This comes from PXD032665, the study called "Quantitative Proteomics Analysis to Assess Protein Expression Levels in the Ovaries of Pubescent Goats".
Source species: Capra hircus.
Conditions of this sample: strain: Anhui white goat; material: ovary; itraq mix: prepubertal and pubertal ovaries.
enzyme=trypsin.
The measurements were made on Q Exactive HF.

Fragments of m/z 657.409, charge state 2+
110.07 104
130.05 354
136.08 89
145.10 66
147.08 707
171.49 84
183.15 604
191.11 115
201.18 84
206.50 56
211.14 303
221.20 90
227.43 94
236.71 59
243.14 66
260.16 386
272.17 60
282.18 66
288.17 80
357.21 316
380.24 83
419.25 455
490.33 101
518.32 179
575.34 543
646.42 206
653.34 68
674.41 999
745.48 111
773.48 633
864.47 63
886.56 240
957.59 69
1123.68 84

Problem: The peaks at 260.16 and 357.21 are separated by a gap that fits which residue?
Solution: Delta = 97.05; match: proline (P) (residue mass 97.05).

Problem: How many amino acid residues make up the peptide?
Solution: Length: 10 residues.

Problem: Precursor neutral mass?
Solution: The calculation (m/z − 1.00728) × 2 returns 1312.803 Da.

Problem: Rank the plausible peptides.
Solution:
1. (itraq8)-NVGVVLAPLQ: 0.99

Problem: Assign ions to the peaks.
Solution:
y1-NH3+ 130.05
y1+ 147.08
int. PL-CO 183.15
int. PL 211.14
y2-NH3+ 243.14
y2+ 260.16
int. LAP 282.18
y3+ 357.21
b1+ 419.25
a2+ 490.33
b2+ 518.32
b3+ 575.34
a4+ 646.42
b4+ 674.41
a5+ 745.48
b5+ 773.48
b6+ 886.56
b7+ 957.59

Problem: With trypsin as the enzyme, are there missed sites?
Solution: None present.

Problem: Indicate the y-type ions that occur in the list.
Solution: y1, y2 and y3.